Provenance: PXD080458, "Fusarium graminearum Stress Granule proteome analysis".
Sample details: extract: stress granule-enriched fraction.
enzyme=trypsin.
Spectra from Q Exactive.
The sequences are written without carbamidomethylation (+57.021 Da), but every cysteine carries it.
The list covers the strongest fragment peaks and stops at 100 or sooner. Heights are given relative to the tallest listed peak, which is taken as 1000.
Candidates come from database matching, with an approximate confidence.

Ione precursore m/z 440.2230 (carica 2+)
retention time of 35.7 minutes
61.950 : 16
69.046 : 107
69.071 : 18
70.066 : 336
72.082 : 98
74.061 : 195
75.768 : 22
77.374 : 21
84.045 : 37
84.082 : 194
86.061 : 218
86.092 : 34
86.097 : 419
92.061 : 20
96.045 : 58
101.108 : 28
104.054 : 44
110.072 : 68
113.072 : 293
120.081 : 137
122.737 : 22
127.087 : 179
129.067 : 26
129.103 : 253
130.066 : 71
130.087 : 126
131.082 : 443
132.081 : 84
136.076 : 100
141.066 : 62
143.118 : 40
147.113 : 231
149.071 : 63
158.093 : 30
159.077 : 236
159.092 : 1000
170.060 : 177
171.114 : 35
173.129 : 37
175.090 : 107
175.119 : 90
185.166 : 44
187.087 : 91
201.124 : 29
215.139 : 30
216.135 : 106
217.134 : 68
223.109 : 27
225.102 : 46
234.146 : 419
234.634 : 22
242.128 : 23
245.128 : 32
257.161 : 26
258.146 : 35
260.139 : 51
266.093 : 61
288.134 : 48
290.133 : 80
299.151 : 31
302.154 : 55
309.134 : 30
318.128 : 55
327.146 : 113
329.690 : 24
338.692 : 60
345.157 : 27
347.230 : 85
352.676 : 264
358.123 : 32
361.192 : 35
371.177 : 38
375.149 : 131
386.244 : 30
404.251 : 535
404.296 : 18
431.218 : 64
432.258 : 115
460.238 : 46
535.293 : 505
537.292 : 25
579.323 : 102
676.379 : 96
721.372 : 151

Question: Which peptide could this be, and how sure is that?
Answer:
1. GTWMGLSK	99%

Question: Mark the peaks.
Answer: {"147.11": "y1", "234.15": "y2", "347.23": "y3", "404.25": "y4", "535.29": "y5", "721.37": "y6", "361.19": "y6(2+)", "159.08": "b2", "345.16": "b3", "129.10": "y1-H2O", "130.09": "y1-NH3", "216.14": "y2-H2O", "386.24": "y4-H2O", "352.68": "y6-NH3(2+)", "141.07": "b2-H2O", "327.15": "b3-H2O", "131.08": "a2", "431.22": "p-H2O(2+)", "143.12": "internal GL-CO", "171.11": "internal GL", "173.13": "internal LS-CO", "201.12": "internal LS", "258.15": "internal GLS", "260.14": "internal TW-CO", "288.13": "internal TW", "290.13": "internal WM-CO", "302.15": "internal MGL", "318.13": "internal WM", "375.15": "internal WMG", "74.06": "T immonium", "84.08": "K-NH3 immonium", "86.10": "L/I immonium", "101.11": "K immonium", "104.05": "M immonium", "159.09": "W immonium"}

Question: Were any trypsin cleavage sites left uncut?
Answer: It has none.